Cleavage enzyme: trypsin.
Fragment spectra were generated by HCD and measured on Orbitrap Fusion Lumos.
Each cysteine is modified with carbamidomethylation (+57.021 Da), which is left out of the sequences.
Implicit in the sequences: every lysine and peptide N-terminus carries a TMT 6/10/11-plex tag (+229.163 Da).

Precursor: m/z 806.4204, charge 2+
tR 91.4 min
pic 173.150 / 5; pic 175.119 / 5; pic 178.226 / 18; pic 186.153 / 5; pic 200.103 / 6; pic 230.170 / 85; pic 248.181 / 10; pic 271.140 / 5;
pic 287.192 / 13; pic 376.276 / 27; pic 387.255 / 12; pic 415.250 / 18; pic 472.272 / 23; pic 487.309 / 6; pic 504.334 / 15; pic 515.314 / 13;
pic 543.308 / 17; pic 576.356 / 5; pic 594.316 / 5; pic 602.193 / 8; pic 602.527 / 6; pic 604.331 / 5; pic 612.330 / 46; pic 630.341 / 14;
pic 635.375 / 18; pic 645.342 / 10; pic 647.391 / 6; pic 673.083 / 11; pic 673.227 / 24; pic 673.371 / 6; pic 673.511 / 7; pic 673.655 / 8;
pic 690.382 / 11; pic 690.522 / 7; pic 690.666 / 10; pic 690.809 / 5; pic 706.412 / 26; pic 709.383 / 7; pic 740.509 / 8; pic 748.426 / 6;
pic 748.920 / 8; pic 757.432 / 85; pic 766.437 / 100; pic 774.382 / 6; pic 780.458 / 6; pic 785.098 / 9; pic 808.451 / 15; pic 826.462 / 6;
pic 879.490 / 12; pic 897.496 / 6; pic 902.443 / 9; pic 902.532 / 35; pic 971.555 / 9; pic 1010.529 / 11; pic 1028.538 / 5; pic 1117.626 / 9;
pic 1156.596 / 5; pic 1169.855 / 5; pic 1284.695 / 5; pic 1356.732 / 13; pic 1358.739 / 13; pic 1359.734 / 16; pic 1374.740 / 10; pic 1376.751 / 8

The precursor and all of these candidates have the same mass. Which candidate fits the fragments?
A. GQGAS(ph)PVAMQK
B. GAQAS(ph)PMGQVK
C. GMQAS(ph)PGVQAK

A, namely GQGAS(ph)PVAMQK.

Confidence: very strong
Fragment matches: 230.170: intact tag | 287.192: b1+ | 376.276: y1+ | 387.255: a2+ | 415.250: b2+ | 472.272: b3+ | 487.309: y2-NH3+ | 504.334: y2+ | 515.314: a4+ | 543.308: b4+ | 612.330: b5-H3PO4+ | 635.375: y3+ | 706.412: y4+ | 709.383: b6-H3PO4+ | 757.432: precursor-H3PO4++ | 808.451: b7-H3PO4+ | 879.490: b8-H3PO4+ | 902.532: y6+ | 971.555: y7-H3PO4+ | 1010.529: b9-H3PO4+
Probable second peptide in the scan: QSAEEQAQAQAQAQAAAEK, charge 3, m/z 806.09; its peaks: 576.356: y3+ | 645.342: b4+ | 647.391: y4+ | 774.382: b5+ | 902.443: b6+